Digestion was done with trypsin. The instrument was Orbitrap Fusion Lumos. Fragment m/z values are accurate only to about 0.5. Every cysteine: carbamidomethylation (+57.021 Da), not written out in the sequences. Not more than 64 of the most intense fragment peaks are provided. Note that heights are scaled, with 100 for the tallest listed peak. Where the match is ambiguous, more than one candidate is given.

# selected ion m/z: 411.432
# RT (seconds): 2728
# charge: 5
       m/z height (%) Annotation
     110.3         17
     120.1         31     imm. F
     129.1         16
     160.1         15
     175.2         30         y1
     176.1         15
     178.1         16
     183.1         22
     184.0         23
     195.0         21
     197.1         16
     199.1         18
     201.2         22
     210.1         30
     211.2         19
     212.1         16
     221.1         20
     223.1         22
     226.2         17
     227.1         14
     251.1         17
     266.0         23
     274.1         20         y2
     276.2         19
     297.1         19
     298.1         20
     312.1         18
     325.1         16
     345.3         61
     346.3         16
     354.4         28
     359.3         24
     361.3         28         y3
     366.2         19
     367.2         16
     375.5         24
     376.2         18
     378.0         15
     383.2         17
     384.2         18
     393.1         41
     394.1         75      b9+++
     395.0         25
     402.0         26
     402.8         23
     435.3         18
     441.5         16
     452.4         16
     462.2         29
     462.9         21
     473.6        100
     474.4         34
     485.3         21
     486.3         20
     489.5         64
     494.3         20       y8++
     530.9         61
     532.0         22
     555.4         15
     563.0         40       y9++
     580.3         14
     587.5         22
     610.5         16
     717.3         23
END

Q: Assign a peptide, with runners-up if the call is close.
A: VFREFHLHLRLPM(ox)SVR
Confidence in the match: good
Other possibilities: n/a

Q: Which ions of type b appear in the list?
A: b9.

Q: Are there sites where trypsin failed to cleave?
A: The number of missed sites is 2: after R3 and R10.

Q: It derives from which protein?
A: Complement C4-A (C4A, P0C0L4), residues 829 to 844; it is shared, with other genes numbering 1.

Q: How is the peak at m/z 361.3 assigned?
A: m/z: 361.3 | Ion: y3 | Description: the last 3 residues (SVR), charge 1+